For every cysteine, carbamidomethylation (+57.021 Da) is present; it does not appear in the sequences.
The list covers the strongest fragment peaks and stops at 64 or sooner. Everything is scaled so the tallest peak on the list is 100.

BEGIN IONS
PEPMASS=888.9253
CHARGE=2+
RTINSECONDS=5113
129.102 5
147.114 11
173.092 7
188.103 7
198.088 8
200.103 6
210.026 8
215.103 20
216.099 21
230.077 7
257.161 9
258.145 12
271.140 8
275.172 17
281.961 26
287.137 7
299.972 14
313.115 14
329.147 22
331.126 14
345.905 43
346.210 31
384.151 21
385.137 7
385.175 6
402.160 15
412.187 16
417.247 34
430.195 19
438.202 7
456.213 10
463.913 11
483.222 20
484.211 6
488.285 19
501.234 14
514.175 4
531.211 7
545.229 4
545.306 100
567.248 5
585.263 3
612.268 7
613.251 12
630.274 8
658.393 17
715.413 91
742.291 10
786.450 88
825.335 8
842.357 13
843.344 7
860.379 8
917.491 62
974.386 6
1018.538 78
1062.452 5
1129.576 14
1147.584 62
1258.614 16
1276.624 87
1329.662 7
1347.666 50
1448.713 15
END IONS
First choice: VDNTAEETMAGIGAAAQK (prob. 99%)
Modified residues: none; Matched intensity: 84%; Stretches of unproven order: V1-D2
What each peak is: {"y(1)-H2O": 129.102, "y(1)": 147.114, "internal TA": 173.092, "internal NT-CO": 188.103, "internal NT-H2O": 198.088, "internal AQ": 200.103, "b(2)": 215.103, "internal NT": 216.099, "internal DN": 230.077, "y(2)-H2O": 257.161, "y(2)-NH3": 258.145, "internal AAQ": 271.140, "y(2)": 275.172, "internal NTA": 287.137, "internal DNT-H2O": 313.115, "b(3)": 329.147, "internal DNT": 331.126, "y(3)": 346.210, "b(4)-H2O": 412.187, "y(4)": 417.247, "b(4)": 430.195, "b(5)-H2O": 483.222, "b(5)-NH3": 484.211, "y(5)": 488.285, "b(5)": 501.234, "y(6)": 545.306, "b(6)-H2O": 612.268, "b(6)-NH3": 613.251, "b(6)": 630.274, "y(7)": 658.393, "y(8)": 715.413, "b(7)-NH3": 742.291, "y(9)": 786.450, "b(8)-H2O": 842.357, "b(8)-NH3": 843.344, "y(10)": 917.491, "b(9)-NH3": 974.386, "y(11)": 1018.538, "b(10)": 1062.452, "y(12)-H2O": 1129.576, "y(12)": 1147.584, "y(13)-H2O": 1258.614, "y(13)": 1276.624, "y(14)-H2O": 1329.662, "y(14)": 1347.666, "y(15)": 1448.713}

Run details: Digestion of the proteins employed trypsin. Run on Q Exactive.